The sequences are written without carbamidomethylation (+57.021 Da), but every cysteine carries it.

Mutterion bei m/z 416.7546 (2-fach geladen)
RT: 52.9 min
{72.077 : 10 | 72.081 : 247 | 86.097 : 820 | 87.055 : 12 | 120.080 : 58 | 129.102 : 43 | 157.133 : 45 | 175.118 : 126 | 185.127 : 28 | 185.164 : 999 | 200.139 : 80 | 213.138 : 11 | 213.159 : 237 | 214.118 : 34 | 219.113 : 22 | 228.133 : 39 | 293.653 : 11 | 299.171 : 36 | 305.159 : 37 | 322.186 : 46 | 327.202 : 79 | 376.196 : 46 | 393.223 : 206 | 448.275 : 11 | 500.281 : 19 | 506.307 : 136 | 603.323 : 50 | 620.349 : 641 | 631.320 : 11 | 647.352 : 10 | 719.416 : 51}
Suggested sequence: LVNIAFR
Confidence: confident, 99%
Explained intensity: 97% | Measured neutral mass: 831.495 Da | Residues the ladder does not order: none
Peak assignments:
Imm-V	72.081
Imm-L/I	86.097
Imm-N	87.055
Imm-F	120.080
int. IA-CO	157.133
y1	175.118
int. IA	185.127
a2	185.164
int. NI-CO	200.139
b2	213.159
int. VN	214.118
int. AF	219.113
int. NI	228.133
int. NIA	299.171
y2-NH3	305.159
y2	322.186
b3	327.202
y3-NH3	376.196
y3	393.223
y4	506.307
y5-NH3	603.323
y5	620.349
y6	719.416

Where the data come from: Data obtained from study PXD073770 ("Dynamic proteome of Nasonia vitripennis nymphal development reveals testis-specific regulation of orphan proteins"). Taxonomy: Nasonia vitripennis. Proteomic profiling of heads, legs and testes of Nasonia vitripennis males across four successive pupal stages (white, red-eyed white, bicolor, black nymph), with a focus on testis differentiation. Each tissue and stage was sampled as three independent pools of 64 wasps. Proteolysis was carried out with trypsin. The instrument used was Q Exactive HF.